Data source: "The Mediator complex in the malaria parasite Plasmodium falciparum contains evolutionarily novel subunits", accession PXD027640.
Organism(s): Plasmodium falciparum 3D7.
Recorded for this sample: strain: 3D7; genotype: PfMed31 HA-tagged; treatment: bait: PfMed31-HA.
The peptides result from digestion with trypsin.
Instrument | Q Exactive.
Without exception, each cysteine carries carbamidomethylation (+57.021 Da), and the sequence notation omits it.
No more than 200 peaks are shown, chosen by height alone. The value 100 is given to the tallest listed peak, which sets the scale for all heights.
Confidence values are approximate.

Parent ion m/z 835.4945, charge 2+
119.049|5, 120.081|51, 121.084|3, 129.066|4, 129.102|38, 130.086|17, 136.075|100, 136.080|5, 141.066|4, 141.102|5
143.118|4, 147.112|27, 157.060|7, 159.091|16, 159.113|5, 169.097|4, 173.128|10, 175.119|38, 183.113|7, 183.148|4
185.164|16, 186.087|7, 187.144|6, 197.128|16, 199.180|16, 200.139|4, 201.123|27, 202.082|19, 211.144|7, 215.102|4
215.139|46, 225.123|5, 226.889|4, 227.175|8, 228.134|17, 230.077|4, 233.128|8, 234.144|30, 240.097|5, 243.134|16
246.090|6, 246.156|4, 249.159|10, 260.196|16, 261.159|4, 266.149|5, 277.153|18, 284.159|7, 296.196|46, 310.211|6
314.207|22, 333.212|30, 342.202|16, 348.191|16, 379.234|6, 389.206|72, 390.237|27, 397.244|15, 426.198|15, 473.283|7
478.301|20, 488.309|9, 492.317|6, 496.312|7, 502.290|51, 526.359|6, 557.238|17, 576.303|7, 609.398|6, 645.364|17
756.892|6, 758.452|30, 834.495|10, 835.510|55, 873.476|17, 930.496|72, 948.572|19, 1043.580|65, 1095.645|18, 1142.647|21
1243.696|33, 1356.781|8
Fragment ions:
ion	m/z
y1	175.119
y4	473.283
y6	645.364
y7	758.452
y8	873.476
y9	930.496
y10	1043.580
y11	1142.647
y12	1243.696
y13	1356.781
b2	201.123
b3	314.207
b2-H2O	183.113
b3-H2O	296.196
b6-H2O	609.398
a2	173.128
Putative IDs:
  ISILTVLGDIATALNR, probability 0.99
Elemental formula: C74H132N20O23
Backbone bonds with an ion: 11 of 15
From protein: Importin subunit beta, putative (PF3D7_0815200, Q8IAY9)